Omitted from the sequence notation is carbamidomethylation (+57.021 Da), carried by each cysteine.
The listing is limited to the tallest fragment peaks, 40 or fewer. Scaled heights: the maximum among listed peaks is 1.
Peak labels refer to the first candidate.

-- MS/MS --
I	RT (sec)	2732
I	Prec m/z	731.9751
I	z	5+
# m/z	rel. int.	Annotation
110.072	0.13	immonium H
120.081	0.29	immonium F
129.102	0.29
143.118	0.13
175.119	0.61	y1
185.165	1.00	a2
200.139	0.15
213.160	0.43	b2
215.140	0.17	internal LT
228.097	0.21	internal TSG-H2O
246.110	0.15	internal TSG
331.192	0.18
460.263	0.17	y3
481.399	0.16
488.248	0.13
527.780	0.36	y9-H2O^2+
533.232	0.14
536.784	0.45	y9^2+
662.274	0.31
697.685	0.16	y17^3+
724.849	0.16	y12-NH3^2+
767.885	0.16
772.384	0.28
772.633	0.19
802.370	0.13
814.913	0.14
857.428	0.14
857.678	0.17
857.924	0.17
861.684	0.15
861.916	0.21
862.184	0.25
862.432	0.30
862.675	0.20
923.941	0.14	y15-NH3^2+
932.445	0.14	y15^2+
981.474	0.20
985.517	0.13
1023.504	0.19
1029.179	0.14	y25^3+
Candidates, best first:
* VLTSGIFETKFQVDKVNFHMFDVGGQRDERR, 60%
Neutral mass: 3654.839 Da

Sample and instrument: The sample originates from Homo sapiens. Cleaved with trypsin. Fragmentation type: HCD.